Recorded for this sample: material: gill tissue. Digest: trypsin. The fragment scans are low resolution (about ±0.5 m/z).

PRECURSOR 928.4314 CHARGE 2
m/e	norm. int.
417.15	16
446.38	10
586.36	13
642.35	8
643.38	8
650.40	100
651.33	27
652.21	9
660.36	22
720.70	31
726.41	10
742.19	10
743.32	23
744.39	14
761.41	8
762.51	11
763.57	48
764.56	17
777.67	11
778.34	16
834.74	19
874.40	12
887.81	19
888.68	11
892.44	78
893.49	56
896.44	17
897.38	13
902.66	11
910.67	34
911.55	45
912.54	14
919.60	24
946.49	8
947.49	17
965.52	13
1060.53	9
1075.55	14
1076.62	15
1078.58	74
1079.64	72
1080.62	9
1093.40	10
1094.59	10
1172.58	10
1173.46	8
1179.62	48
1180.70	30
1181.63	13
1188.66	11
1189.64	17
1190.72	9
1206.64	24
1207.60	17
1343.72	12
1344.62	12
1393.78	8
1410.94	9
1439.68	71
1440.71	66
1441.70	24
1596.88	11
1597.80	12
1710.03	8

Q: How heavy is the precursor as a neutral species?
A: With 1.00728 as the proton mass, (m/z − 1.00728) × 2 = 1854.848 Da.

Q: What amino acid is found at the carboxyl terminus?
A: Lysine (K)

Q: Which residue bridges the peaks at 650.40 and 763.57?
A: The residue matching the gap of 113.17 is leucine or isoleucine (L/I), residue mass 113.08.

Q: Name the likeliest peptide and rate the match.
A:
* TSNNPYTWEIGM[Oxidation]GELK, 99%

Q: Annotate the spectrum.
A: y4 at 446.38, y6 at 650.40, y7 at 763.57, y8 at 892.44, y9 at 1078.58, y10 at 1179.62, y12 at 1439.68, y12(2+) at 720.70, y13(2+) at 777.67, y14(2+) at 834.74, b4 at 417.15, b7 at 778.34, b9 at 1093.40, b10 at 1206.64, b14 at 1596.88, y8-18 at 874.40, y9-18 at 1060.53, b6-17 at 660.36, b7-17 at 761.41, b8-18 at 946.49, b8-17 at 947.49, b9-18 at 1075.55, b9-17 at 1076.62, b10-18 at 1188.66, b10-17 at 1189.64, parent-18(2+) at 919.60, y6 M+1 at 651.33, y7 M+1 at 764.56, y8 M+1 at 893.49, y10 M+1 at 1180.70, b10-17 M+1 at 1190.72, b10 M+1 at 1207.60, y12 M+1 at 1440.71, b14 M+1 at 1597.80